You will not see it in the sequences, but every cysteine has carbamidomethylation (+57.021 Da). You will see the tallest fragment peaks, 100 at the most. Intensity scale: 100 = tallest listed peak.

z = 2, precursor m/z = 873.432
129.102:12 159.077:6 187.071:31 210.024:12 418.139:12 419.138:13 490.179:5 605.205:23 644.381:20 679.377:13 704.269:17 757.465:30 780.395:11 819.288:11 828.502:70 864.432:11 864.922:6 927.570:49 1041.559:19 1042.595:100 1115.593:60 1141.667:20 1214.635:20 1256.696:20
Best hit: DASDTDVDVALNRLNK
Confidence: highly likely
Elemental formula: C71H120N22O29; Monoisotopic mass: 1744.8592 Da; Matched intensity: 79%; Backbone bonds with an ion: 9 of 15; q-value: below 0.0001; Protein's organism: Pseudomonas putida; Stretches of unproven order: D1-A2, S3-D4, N12-K16
Explained peaks:
ion	m/z
y1-H2O	129.102
a2	159.077
b2	187.071
internal SDTD	419.138
b5	490.179
b6	605.205
y5	644.381
y12²⁺	679.377
b7	704.269
y6	757.465
y14²⁺	780.395
b8	819.288
y7	828.502
p-H2O²⁺	864.432
p-NH3²⁺	864.922
y8	927.570
y9	1042.595
y10	1141.667
y11	1256.696

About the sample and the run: This sample is of Pseudomonas putida KT2440 origin. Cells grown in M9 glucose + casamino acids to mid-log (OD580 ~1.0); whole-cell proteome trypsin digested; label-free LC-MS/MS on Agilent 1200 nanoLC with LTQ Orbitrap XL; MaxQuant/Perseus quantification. Experimental condition: strain: PaW85 (KT2440 isogenic); material: whole cells; genotype: rluA deletion; medium: M9 glucose + casamino acids; time: mid-log phase. The digestion used trypsin. Mass spectrometer used: LTQ Orbitrap XL.